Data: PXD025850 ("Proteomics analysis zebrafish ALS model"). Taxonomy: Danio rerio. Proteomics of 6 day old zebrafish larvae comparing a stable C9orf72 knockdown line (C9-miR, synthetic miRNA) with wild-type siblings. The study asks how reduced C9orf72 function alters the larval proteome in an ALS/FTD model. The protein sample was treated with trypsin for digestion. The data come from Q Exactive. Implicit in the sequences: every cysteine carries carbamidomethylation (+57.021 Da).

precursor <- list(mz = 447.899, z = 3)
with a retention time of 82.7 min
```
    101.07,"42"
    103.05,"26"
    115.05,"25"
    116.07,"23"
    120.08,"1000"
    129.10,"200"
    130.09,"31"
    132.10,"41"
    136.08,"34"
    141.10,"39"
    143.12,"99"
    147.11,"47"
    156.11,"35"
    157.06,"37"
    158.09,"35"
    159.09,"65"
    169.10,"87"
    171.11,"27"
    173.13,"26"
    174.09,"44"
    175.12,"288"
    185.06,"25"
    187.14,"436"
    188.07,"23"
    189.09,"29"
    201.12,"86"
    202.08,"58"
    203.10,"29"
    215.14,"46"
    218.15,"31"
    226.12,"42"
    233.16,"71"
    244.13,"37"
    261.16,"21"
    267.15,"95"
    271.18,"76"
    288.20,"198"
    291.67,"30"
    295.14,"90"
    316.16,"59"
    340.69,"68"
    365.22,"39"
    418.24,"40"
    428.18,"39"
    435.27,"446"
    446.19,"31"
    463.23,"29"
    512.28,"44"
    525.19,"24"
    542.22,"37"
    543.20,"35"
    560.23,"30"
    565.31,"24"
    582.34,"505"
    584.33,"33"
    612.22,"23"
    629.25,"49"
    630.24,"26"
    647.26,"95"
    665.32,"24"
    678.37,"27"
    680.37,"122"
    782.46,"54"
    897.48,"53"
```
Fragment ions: 175.12 (y1); 288.20 (y2); 435.27 (y3); 582.34 (y4); 291.67 (y4(2+)); 782.46 (y6); 897.48 (y7); 202.08 (b2); 560.23 (b5); 647.26 (b6); 158.09 (y1-NH3); 271.18 (y2-NH3); 418.24 (y3-NH3); 565.31 (y4-NH3); 185.06 (b2-NH3); 428.18 (b4-NH3); 542.22 (b5-H2O); 543.20 (b5-NH3); 629.25 (b6-H2O); 630.24 (b6-NH3); 174.09 (a2); 173.13 (int(SI-CO)); 201.12 (int(SI)); 233.16 (int(IF-CO)); 244.13 (int(DK)); 261.16 (int(IF)); 267.15 (int(FF-CO)); 295.14 (int(FF)); 446.19 (int(SDKD)); 120.08 (imm. F)
Call: NSDKDSIFFIR (99%)
Modified residues: none
Formula: C60H92N16O19
Explained intensity: 65%
Backbone bonds with an ion: 8 of 10
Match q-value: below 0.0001
Stretches of unproven order: N1-S2, D3-K4